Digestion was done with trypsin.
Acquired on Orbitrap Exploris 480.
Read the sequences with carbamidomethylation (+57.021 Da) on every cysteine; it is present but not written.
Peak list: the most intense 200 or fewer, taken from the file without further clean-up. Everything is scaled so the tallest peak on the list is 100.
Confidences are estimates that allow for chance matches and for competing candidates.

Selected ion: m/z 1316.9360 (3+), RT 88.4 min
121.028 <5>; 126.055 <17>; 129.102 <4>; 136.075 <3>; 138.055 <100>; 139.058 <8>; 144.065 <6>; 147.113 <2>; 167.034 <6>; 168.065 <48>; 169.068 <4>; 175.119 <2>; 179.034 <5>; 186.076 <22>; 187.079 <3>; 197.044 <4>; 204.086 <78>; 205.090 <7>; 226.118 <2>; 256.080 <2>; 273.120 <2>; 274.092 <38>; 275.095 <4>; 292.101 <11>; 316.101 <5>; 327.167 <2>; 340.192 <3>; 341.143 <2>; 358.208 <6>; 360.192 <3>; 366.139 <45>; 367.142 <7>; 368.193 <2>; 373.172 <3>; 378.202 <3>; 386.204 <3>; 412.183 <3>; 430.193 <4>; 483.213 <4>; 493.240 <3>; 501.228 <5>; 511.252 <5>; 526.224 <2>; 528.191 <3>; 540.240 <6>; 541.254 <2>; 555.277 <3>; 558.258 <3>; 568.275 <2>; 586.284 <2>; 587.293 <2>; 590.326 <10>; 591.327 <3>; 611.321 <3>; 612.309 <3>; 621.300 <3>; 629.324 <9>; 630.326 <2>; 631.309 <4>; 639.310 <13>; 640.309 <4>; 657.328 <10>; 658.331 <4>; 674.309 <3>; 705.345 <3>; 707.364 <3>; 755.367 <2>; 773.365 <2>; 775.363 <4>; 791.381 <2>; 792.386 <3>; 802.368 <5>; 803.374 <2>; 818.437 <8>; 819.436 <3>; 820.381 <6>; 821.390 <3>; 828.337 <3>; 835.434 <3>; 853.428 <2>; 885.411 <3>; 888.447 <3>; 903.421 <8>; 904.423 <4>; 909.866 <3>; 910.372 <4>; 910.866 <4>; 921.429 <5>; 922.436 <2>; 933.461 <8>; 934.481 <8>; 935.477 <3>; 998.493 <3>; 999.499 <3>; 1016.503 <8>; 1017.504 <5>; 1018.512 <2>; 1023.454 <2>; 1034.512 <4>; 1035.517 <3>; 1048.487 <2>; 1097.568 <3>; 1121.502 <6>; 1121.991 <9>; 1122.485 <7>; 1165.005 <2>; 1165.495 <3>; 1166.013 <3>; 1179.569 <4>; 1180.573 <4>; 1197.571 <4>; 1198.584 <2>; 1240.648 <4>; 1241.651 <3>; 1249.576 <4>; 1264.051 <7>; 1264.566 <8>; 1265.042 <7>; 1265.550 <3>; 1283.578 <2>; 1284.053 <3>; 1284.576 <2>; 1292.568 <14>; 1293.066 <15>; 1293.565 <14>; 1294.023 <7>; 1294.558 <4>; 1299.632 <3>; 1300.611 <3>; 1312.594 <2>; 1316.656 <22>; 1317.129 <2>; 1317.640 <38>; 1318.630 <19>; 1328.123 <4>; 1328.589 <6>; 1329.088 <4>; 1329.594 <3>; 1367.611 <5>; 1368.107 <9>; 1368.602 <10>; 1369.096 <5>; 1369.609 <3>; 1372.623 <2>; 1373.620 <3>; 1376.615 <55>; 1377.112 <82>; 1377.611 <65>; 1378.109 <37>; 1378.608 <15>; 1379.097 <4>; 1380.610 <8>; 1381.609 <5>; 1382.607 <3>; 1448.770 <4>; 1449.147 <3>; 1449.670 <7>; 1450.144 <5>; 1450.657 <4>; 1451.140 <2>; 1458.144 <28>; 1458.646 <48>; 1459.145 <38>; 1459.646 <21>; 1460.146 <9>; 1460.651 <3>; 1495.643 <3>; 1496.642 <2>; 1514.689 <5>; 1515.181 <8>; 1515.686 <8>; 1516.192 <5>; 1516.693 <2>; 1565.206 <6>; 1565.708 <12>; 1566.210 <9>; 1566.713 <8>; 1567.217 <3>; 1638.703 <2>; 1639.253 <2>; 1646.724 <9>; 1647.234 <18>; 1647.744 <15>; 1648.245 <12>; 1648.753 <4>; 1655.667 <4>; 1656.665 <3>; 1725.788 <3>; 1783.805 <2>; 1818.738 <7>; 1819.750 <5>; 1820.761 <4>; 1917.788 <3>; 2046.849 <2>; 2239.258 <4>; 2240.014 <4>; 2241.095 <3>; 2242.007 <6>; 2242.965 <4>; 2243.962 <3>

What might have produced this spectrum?
AGSGLDGVYTIYPAGPTSPVQVYCDMSNDDIDRSAEK
Conf.: high
Other contenders: -

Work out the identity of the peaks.
| m/z | ion |
|---|---|
| 1377.112 | y25++ M+1 |
| 1377.611 | y25++ M+2 |
| 1376.615 | y25++ |
| 1458.646 | y26++ M+1 |
| 1459.145 | y26++ M+2 |
| 1378.109 | y25++ M+3 |
| 1458.144 | y26++ |
| 1459.646 | y26++ M+3 |
| 1647.234 | y29++ M+1 |
| 1293.066 | y23++ M+1 |
| 1647.744 | y29++ M+2 |
| 1293.565 | y23++ M+2 |
| 1292.568 | y23++ |
| 639.310 | b8-H2O |
| 1565.708 | y28++ M+1 |
| 1648.245 | y29++ M+3 |
| 590.326 | y5 |
| 1368.602 | y25-NH3++ M+1 |
| 657.328 | b8 |
| 1566.210 | y28++ M+2 |
| 629.324 | a8 |
| 1368.107 | y25-NH3++ |
| 1646.724 | y29++ |
| 818.437 | y7 |
| 1515.686 | y27++ M+2 |
| 1016.503 | b11-H2O |
| 903.421 | b10-H2O |
| 1380.610 | y12 |
| 933.461 | y8 |
| 1566.713 | y28++ M+3 |
| 1515.181 | y27++ M+1 |
| 1818.738 | y15 |
| 1264.051 | y22++ |
| 1121.502 | y19++ |
| 2242.007 | y19 |
| 820.381 | b9 |
| 358.208 | a5 |
| 1565.206 | y28++ |
| 540.240 | b7-H2O |
| 1017.504 | b11-H2O M+1 |
| 1819.750 | y15 M+1 |
| 1514.689 | y27++ |
| 1516.192 | y27++ M+3 |
| 1381.609 | y12 M+1 |
| 511.252 | internal PAGPTS |
| 1369.096 | y25-NH3++ M+2 |
| 921.429 | b10 |
| 501.228 | b6 |
| 1367.611 | y25-H2O++ |
| 802.368 | b9-H2O |
| 904.423 | b10-H2O M+1 |
| 1655.667 | y14 |
| 483.213 | b6-H2O |
| 640.309 | b8-H2O M+1 |
| 1197.571 | b12 |
| 1820.761 | y15 M+2 |
| 910.372 | y15++ M+1 |
| 1179.569 | b12-H2O |
| 1249.576 | y11 |
| 129.102 | y1-H2O |
| 1180.573 | b12-H2O M+1 |
| 658.331 | b8 M+1 |
| 1034.512 | b11 |
| 910.866 | y15++ M+2 |
| 386.204 | b5 |
| 136.075 | Imm-Y |
| 360.192 | internal YTI-H2O |
| 705.345 | y6 |
| 558.258 | b7 |
| 591.327 | y5 M+1 |
| 909.866 | y15++ |
| 1495.643 | y13 |
| 1382.607 | y12 M+2 |
| 1917.788 | y16 |
| 792.386 | a9 |
| 1035.517 | b11 M+1 |
| 819.436 | y7 M+1 |
| 821.390 | b9 M+1 |
| 1369.609 | y25-NH3++ M+3 |
| 1284.053 | y23-NH3++ |
| 373.172 | internal SGLD |
| 378.202 | internal YTI |
| 1449.147 | y26-H2O++ |
| 828.337 | y14++ |
| 1656.665 | y14 M+1 |
| 630.326 | a8 M+1 |
| 1283.578 | y23-H2O++ |
| 1048.487 | y9 |
| 1198.584 | b12 M+1 |
| 1018.512 | b11-H2O M+2 |
| 1496.642 | y13 M+1 |
| 1165.005 | y20++ |
| 327.167 | internal AGPT |
| 368.193 | b5-H2O |
| 803.374 | b9-H2O M+1 |
| 273.120 | b4 |
| 147.113 | y1 |
| 226.118 | internal PAG |
| 922.436 | b10 M+1 |

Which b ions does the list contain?
b4, b5, b6, b7, b8, b9, b10, b11 and b12.